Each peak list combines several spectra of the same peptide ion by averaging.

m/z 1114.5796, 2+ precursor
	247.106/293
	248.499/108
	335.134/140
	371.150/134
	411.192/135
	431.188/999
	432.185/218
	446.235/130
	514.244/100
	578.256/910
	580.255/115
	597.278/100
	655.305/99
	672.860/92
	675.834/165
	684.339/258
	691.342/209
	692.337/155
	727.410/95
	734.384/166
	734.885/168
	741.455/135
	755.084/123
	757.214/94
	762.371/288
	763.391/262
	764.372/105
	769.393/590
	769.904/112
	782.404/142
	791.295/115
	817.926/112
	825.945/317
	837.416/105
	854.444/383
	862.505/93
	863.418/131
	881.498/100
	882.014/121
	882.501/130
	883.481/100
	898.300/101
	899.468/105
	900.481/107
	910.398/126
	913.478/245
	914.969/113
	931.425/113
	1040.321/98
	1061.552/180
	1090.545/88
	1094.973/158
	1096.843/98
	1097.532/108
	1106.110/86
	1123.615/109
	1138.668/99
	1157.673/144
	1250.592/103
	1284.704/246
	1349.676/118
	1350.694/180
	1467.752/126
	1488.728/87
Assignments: y2 (247.106), y4 (431.188), y5 (578.256), y6 (691.342), y7 (762.371), y10 (1061.552), y14 (1488.728), b8 (854.444), b8-17 (837.416), b12-18 (1250.592), b13-18 (1349.676), PESTV internal (514.244), y4+i (432.185), y6+i (692.337), b13-18+i (1350.694)
Leading candidate: VLEEGVLNPESTVVAIFPSPM (confidence 90%)
PTMs: none | Formula: C101H162N22O32S | Calculated monoisotopic mass: 2227.1446 Da | Backbone bonds with an ion: 8 of 20 | Residues the ladder does not order: V1-L7, P9-S11, T12-V14, P18-S19, P20-M21

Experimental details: Origin (species): Zea mays. Fragmentation was carried out by CID.